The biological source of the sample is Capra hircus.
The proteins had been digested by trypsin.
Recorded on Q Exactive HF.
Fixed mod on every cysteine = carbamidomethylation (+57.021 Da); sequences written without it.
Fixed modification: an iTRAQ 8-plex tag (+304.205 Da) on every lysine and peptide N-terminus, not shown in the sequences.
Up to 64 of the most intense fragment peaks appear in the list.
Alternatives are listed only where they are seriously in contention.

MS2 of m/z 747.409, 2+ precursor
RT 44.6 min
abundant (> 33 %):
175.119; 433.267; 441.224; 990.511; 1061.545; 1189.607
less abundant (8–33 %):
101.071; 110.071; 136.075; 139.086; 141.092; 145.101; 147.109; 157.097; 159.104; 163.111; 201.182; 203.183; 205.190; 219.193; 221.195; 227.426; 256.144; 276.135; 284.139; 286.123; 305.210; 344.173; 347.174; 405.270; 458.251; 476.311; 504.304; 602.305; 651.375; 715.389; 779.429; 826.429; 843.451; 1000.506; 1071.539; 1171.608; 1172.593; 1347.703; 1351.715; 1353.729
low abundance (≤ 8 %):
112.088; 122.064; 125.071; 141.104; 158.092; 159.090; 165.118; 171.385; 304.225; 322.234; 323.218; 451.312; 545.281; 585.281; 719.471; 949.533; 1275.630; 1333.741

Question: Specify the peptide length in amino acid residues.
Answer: 10 residues long.

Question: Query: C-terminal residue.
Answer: Arginine, R.

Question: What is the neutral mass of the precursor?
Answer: Using (m/z − 1.00728) × 2, the mass is 1492.803 Da.

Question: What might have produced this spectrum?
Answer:
1. QAFQIGSPWR: secure

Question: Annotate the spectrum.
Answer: {"101.071": "immonium Q", "112.088": "immonium R-NH3", "158.092": "y1-NH3", "159.090": "immonium W", "175.119": "y1", "256.144": "internal-PW-CO", "276.135": "internal-FQ", "284.139": "internal-PW", "305.210": "whole tag", "344.173": "y2-NH3", "405.270": "a1", "433.267": "b1", "441.224": "y3-NH3", "458.251": "y3", "476.311": "a2", "504.304": "b2", "545.281": "y4", "585.281": "y5-NH3", "602.305": "y5", "651.375": "b3", "715.389": "y6", "779.429": "b4", "826.429": "y7-NH3", "843.451": "y7", "949.533": "b6", "990.511": "y8", "1061.545": "y9"}

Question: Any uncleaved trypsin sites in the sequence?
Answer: Zero.

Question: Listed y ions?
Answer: y1, y3, y4, y5, y6, y7, y8 and y9.

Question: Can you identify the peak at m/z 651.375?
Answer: The ion b3 accounts for m/z 651.375: the first 3 residues (QAF), charge 1+.

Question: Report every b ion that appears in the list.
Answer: b1, b2, b3, b4 and b6.